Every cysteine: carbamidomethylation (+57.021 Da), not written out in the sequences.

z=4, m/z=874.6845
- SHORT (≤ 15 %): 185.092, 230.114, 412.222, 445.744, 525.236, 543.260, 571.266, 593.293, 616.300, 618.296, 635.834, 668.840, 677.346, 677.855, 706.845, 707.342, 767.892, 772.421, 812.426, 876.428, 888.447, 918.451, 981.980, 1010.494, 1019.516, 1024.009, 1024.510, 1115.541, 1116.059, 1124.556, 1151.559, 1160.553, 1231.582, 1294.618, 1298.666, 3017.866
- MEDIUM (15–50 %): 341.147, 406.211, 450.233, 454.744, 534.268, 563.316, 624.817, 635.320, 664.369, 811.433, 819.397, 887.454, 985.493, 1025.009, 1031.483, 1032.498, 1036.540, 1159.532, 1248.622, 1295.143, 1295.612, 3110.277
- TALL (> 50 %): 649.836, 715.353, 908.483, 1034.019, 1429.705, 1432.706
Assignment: AKDKESLDPSNLMPPPNQTPSPDQPFTLSTSR
Confidence in the match: firm, 99%
Theoretical neutral mass: 3494.6988 Da
Mass error: +2.9 ppm
Protein match: Holocytochrome c-type synthase (Hccs, P53702)
Neutral mass: 3494.709 Da
Fragment matches:
185.092 → int PS
230.114 → int QT
341.147 → int PDQ
406.211 → int PPPN
412.222 → int PSNL
445.744 → y8-H2O++
450.233 → y4
454.744 → y8++
534.268 → int PPPNQ
543.260 → int PSNLM
563.316 → y5
593.293 → b11++
616.300 → y11-NH3++
624.817 → y11++
635.320 → int PPPNQT
649.836 → b12++
664.369 → y6
706.845 → b13-NH3++
707.342 → b13-NH3++ iso1
715.353 → b13++
772.421 → b7
811.433 → y7
887.454 → b8
888.447 → y16++
908.483 → y8
981.980 → b18++
985.493 → y18++
1019.516 → y9-NH3
1024.009 → b19-NH3++
1024.510 → b19-NH3++ iso1
1025.009 → y19-H2O++
1032.498 → b19++
1034.019 → y19++
1036.540 → y9
1115.541 → b21-H2O++
1124.556 → b21++
1151.559 → y10
1231.582 → y11-NH3
1248.622 → y11
1294.618 → b24++
1298.666 → b12
1429.705 → b13
1432.706 → y13

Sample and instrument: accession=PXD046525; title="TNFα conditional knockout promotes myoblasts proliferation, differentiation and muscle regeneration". This one is from Mus musculus. Recorded for this sample: material: primary myoblasts; genotype: floxed control (Tnf flox); time: 2 days differentiation; extract: cytoplasmic protein fraction. Digestion: trypsin. Instrument = Orbitrap Exploris 480; fragmentation = HCD.